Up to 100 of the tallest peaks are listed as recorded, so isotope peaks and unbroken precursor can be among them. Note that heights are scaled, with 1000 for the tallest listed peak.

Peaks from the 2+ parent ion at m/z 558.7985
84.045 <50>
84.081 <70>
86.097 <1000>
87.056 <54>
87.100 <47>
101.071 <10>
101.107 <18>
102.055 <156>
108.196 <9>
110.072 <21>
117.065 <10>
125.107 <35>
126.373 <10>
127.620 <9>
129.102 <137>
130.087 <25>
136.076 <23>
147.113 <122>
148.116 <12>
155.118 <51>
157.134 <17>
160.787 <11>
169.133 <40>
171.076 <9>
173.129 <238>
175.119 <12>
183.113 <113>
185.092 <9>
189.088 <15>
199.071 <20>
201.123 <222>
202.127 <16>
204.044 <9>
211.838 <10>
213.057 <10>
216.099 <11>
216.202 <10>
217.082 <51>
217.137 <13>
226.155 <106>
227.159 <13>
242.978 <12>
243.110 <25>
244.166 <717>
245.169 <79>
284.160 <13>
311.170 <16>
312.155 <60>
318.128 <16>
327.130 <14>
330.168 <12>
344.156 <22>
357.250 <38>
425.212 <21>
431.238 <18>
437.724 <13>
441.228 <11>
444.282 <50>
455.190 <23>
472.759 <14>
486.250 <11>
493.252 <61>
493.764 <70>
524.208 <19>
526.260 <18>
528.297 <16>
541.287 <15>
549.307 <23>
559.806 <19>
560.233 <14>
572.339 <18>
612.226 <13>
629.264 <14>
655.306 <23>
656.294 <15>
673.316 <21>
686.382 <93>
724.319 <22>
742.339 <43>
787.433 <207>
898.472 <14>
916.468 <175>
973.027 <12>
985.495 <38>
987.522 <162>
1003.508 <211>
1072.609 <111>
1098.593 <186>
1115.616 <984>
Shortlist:
  LSETNQSIPK 0.99
Chemical formula: C47H81N13O18 | Precursor mass error: +0.2 ppm | Matched intensity: 67% | Backbone bonds with an ion: 9 of 9 | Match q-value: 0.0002 | From protein: CLIC N-terminal domain-containing protein (NEMVEDRAFT_v1g242968, A7S5C0) | Location: 90-99 | Organism: Nematostella vectensis | Neutral mass: 1115.582 Da | Order not shown by the fragments: none
Annotated peaks:
84.045 imm. E-H2O
84.081 imm. K-NH3
86.097 imm. L/I
87.056 imm. N
87.100 imm. L/I 13C
101.071 imm. Q
101.107 imm. K
102.055 imm. E
129.102 y1-H2O
130.087 y1-NH3
147.113 y1
148.116 y1 13C
173.129 a2
183.113 b2-H2O
189.088 int SE-CO
199.071 int SE-H2O
201.123 b2
202.127 b2 13C
216.099 int TN
217.082 int SE
226.155 y2-H2O
227.159 y2-H2O 13C
243.110 int NQ
244.166 y2
245.169 y2 13C
312.155 b3-H2O
318.128 int SET
330.168 b3
344.156 int TNQ
357.250 y3
444.282 y4
493.252 y9-H2O 2+
572.339 y5
655.306 b6-H2O
656.294 b6-NH3
673.316 b6
686.382 y6
742.339 b7-H2O
787.433 y7
898.472 y8-H2O
916.468 y8
985.495 y9-H2O
1003.508 y9

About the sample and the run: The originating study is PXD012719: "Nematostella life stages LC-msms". The sample comes from Nematostella vectensis. Enzyme used for proteolysis: trypsin. MS used: Q Exactive. Charge deconvolution was applied to those fragments whose charge was readable.